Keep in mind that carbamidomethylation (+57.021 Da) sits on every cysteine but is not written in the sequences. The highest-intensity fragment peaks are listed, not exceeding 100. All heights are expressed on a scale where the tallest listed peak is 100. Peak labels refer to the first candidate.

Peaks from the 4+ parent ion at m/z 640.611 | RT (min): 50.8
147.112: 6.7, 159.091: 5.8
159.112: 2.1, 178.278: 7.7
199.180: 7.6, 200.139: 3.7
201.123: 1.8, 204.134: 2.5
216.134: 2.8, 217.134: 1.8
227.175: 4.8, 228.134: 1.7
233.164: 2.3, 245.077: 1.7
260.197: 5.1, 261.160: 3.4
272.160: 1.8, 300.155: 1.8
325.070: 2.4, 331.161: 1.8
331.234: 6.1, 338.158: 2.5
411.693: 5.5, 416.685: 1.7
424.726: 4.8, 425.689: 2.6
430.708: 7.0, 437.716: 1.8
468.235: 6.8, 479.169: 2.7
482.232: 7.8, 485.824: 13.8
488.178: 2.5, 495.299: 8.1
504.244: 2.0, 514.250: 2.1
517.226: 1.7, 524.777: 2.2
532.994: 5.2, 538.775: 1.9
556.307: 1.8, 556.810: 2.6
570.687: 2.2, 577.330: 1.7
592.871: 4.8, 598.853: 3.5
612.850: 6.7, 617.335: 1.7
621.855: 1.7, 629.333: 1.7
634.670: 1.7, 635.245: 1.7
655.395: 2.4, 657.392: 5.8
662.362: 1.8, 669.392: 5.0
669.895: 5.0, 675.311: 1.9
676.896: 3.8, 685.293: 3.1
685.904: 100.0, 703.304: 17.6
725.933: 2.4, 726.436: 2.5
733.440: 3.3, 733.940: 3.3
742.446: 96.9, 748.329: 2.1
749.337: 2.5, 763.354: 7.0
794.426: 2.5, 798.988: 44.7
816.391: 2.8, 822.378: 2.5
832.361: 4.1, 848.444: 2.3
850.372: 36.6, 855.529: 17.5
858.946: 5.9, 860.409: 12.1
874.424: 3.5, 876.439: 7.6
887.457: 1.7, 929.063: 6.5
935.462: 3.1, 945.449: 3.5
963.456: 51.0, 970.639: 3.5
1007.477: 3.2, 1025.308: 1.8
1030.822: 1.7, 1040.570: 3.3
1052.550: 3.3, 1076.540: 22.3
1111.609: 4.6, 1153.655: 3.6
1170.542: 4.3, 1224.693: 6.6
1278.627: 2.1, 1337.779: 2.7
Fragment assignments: 147.112: y1, 260.197: y2, 331.234: y3, 970.639: y8, 485.824: y8²⁺, 592.871: y10²⁺, 657.392: y11²⁺, 685.904: y12²⁺, 742.446: y13²⁺, 495.299: y13³⁺, 798.988: y14²⁺, 532.994: y14³⁺, 855.529: y15²⁺, 570.687: y15³⁺, 929.063: y16²⁺, 216.134: b2, 331.161: b3, 517.226: b5, 703.304: b6, 850.372: b7, 425.689: b7²⁺, 963.456: b8, 482.232: b8²⁺, 1076.540: b9, 538.775: b9²⁺, 676.896: y12-H2O²⁺, 733.440: y13-H2O²⁺, 685.293: b6-H2O, 832.361: b7-H2O, 416.685: b7-H2O²⁺, 945.449: b8-H2O, 675.311: a6, 822.378: a7, 935.462: a8, 199.180: internal-LI-CO, 227.175: internal-LI, 233.164: internal-FL-CO, 245.077: internal-DE, 261.160: internal-FL, 300.155: internal-LGE, 488.178: internal-DEGW, 159.091: immonium W, 733.940: y13-H2O²⁺ 13C
What it could be:
* SKDEGWFLILGEVDKRELIALK 0.99
Modifications: none
Molecular formula: C118H191N29O34
Monoisotopic mass: 2558.4108 Da
Intensity explained: 73%
Bonds covered: 14 of 21
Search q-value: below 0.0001
From protein: Activating signal cointegrator 1 complex subunit 3 (ASCC3, Q8N3C0)
Protein's organism: Homo sapiens
Precursor neutral mass: 2558.415 Da
Residues the ladder does not order: S1-K2, E4-G5, V13-D14, K15-I19

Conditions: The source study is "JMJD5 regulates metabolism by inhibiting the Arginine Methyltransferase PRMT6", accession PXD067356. Organisms in this study: Homo sapiens and Mus musculus. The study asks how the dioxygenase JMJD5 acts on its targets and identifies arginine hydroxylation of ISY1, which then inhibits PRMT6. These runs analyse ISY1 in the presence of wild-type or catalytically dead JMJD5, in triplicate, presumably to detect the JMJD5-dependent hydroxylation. Sample details: genotype: JMJD5 catalytically dead mutant. The protease used was trypsin. Fragmentation was carried out by HCD, with Orbitrap Fusion Lumos as the instrument.